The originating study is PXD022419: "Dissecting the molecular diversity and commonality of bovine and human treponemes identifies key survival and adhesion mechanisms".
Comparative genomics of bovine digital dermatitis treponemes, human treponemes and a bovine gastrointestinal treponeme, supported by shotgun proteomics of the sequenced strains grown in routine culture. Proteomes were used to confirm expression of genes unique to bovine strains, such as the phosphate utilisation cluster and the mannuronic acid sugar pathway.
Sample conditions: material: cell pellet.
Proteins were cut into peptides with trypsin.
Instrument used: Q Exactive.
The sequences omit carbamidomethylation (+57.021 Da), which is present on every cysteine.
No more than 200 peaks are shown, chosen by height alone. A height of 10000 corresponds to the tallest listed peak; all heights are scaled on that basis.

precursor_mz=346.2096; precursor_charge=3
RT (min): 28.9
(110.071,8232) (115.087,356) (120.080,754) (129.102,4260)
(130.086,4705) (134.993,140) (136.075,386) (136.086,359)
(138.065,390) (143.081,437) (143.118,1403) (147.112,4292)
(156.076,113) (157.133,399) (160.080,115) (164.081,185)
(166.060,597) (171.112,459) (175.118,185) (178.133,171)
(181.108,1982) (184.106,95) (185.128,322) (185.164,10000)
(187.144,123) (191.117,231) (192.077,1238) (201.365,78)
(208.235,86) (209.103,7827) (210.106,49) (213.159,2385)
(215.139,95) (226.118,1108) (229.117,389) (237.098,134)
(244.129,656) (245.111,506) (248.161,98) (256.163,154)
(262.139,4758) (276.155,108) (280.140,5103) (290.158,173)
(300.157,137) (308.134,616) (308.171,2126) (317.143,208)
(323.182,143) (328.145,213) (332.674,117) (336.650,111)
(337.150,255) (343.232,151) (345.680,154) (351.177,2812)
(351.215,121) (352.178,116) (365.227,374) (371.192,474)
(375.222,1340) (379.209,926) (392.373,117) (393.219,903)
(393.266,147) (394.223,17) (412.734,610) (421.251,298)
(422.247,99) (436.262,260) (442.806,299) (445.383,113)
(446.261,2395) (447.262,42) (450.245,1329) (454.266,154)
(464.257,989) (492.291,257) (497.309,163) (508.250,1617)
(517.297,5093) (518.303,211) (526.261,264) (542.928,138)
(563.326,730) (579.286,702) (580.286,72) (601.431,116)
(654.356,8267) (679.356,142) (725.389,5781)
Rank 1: VLVAHAAIDK
Assignment confidence: 99%
Alternatives: n/a
Mods: none
Monoisotopic mass: 1035.6077 Da
Mass error: -0.7 ppm
Explained intensity: 83%
Backbone bonds with an ion: 8 of 9
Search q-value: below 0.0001
Neutral mass: 1035.607 Da
Labelled peaks:
ion	m/z
Imm-H	110.071
internal-AA-CO	115.087
y1-H2O	129.102
y1-NH3	130.086
internal-AA	143.081
internal-VA-CO	143.118
y1	147.112
internal-AI-CO	157.133
internal-VA	171.112
internal-AH-CO	181.108
internal-AI	185.128
a2	185.164
internal-AH	209.103
internal-AH iso1	210.106
b2	213.159
internal-ID	229.117
y2-H2O	244.129
y2-NH3	245.111
internal-AAI	256.163
y2	262.139
internal-AHA	280.140
internal-AID	300.157
internal-VAH	308.171
internal-AHAA	351.177
internal-AHAA iso1	352.178
internal-AAID	371.192
y3	375.222
internal-VAHA	379.209
y8^2	412.734
internal-LVAH	421.251
y4	446.261
y4 iso1	447.262
y5	517.297
y5 iso1	518.303
y6	654.356
y7	725.389